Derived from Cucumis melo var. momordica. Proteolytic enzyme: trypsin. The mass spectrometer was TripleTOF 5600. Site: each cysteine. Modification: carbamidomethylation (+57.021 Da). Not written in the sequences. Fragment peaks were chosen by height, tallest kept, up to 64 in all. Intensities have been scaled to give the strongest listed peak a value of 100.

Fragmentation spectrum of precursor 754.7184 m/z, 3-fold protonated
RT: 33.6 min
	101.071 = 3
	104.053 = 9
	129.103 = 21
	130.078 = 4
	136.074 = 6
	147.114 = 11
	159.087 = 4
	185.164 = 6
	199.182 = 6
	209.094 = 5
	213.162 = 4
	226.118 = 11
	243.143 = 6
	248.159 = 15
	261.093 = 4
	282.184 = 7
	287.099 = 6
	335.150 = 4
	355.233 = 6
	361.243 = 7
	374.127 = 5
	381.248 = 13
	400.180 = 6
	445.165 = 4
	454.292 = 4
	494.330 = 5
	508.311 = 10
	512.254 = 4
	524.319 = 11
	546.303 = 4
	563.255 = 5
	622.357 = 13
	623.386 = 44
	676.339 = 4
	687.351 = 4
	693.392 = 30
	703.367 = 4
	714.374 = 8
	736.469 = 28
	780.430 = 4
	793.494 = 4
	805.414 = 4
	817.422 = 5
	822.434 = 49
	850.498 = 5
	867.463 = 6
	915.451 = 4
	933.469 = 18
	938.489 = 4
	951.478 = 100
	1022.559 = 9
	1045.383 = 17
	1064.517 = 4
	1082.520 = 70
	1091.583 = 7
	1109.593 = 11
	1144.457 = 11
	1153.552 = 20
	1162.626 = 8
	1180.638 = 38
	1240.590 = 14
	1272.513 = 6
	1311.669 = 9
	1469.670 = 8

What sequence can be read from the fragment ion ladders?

A neutral mass of 2261.133 Da follows from the precursor at m/z 754.7184 with charge 3+.

y series (read from the C-terminus; start 19.018, water plus a proton):
y1 147.114: +128.096 = K
y2 248.159: +101.045 = T
y3 361.243: +113.084 = L/I
y4 508.311: +147.068 = F
y5 622.357: +114.046 = N
y6 693.392: +71.035 = A
y7 822.434: +129.042 = E
y8 951.478: +129.044 = E
y9 1082.520: +131.042 = M
y10 1153.552: +71.032 = A
y11 1240.590: +87.038 = S
y 1469.670: +229.080 = a gap that fits D + N (order open)
How far from the last y ion to MH+? 792.47 = a gap of unknown composition

b series, N-terminal residue first, counted from a proton (1.007):
b2 243.143: +242.136 = a gap that fits E + L/I, or K + N (order open)
b 524.319: +281.176 = a gap of unknown composition
b 623.386: +99.067 = V
b 736.469: +113.083 = L/I
b 793.494: +57.025 = G
b 1022.559: +229.065 = a gap that fits D + N (order open)
b 1109.593: +87.034 = S
b 1180.638: +71.045 = A
b 1311.669: +131.031 = M

Result: [242.136 Da][281.176 Da]VLG[229.065 Da]SAMEEANFLTK, incomplete where a mass is shown. Read L as L or I.

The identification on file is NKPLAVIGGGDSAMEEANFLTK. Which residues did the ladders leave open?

NK weighs 242.138, for the gap of 242.136.
PLA weighs 281.174, for the gap of 281.176.
GGD weighs 229.070, for the gap of 229.065.
The whole peptide comes to 2261.136 Da, against 2261.133 measured.

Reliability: near certain
Ions assigned:
immonium M: 104.053
y1-H2O: 129.103
y1: 147.114
b2-NH3: 226.118
b2: 243.143
y2: 248.159
int. GGGD: 287.099
y3: 361.243
int. PLAV: 381.248
int. PLAVI: 494.330
y4: 508.311
b5: 524.319
b12-H2O^2: 546.303
y5: 622.357
b6: 623.386
y6: 693.392
b7: 736.469
b8: 793.494
y7-NH3: 805.414
y7: 822.434
y8-H2O: 933.469
y8: 951.478
b11: 1022.559
y9-H2O: 1064.517
y9: 1082.520
b12-H2O: 1091.583
b12: 1109.593
y10: 1153.552
b13-H2O: 1162.626
b13: 1180.638
y11: 1240.590
b14: 1311.669
y14: 1469.670